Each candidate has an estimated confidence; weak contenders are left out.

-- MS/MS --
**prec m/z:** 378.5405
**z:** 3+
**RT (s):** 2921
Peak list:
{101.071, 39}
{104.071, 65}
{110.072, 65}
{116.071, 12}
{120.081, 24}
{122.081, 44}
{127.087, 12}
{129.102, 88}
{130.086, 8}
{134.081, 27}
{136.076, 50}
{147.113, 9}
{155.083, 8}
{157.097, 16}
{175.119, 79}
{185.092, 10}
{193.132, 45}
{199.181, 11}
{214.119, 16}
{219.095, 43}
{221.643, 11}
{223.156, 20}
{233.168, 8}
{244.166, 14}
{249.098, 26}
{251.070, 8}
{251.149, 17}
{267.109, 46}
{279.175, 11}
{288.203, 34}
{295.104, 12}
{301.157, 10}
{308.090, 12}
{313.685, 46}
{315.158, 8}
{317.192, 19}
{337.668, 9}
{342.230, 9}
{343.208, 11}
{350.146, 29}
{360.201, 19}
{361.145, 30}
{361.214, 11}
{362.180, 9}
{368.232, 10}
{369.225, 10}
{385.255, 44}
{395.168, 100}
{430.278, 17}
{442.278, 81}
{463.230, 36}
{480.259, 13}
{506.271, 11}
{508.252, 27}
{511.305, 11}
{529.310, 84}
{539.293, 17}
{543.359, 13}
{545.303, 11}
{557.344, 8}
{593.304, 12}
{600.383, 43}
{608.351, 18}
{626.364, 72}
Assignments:
175.119,y1
288.203,y2
385.255,y3
193.132,y3^2
442.278,y4
221.643,y4^2
529.310,y5
626.364,y6
313.685,y6^2
395.168,b3
508.252,b4
368.232,y3-NH3
511.305,y5-H2O
608.351,y6-H2O
337.668,b6-H2O^2
101.071,a1
480.259,a4
127.087,int(GP-CO)
155.083,int(GP)
157.097,int(PS-CO)
185.092,int(PS)
223.156,int(HI-CO)
249.098,int(EH-H2O)
251.149,int(HI)
267.109,int(EH)
110.072,immonium H
ID: (+57.02)-AEHIPSGPLR 55%; AEH(+57.02)IPSGPLR 15%; something else 30%
Observed mass: 1132.600 Da

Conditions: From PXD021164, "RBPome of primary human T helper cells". The biological source of the sample is Homo sapiens. UV crosslinking, oligo-dT capture, RNase A elution, acetone precipitation, urea denaturation, reduction/alkylation, Lys-C/trypsin digestion, C18 StageTip; EASY-nLC 1000, 50 cm C18 column, 100-min gradient, Q Exactive HF-X, DDA top 12 HCD, positive mode. The sample: material: CD4+ T helper cells (TH0 culture); treatment: UV crosslinking; extract: oligo-dT RNA interactome capture eluate, RNase treated. Proteins were cut into peptides with trypsin. Acquired with HCD fragmentation.